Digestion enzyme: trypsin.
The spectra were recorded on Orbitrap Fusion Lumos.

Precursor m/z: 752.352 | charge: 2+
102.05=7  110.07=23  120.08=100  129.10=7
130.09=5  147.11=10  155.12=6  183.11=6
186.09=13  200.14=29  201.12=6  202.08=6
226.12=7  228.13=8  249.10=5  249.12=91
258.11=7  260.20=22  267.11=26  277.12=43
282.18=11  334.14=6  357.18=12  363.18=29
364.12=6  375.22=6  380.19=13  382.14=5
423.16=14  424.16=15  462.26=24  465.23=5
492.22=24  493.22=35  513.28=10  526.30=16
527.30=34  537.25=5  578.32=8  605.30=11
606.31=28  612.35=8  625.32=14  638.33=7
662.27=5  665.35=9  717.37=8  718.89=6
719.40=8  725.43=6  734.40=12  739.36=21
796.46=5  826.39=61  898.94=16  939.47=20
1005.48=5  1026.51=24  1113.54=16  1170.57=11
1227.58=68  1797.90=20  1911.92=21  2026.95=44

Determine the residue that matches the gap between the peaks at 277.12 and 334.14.
The gap equals 57.02 and corresponds to glycine (G), which has a residue mass of 57.02.

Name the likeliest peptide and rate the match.
  FEGGSSLSNYSDLK (confident)

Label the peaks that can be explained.
147.11: y1
260.20: y2
375.22: y3
462.26: y4
625.32: y5
739.36: y6
826.39: y7
939.47: y8
1026.51: y9
1113.54: y10
1170.57: y11
1227.58: y12
277.12: b2
334.14: b3
129.10: y1-H2O
130.09: y1-NH3
249.12: a2
183.11: internal-SL-H2O
201.12: internal-SL
202.08: internal-SN
102.05: immonium E
120.08: immonium F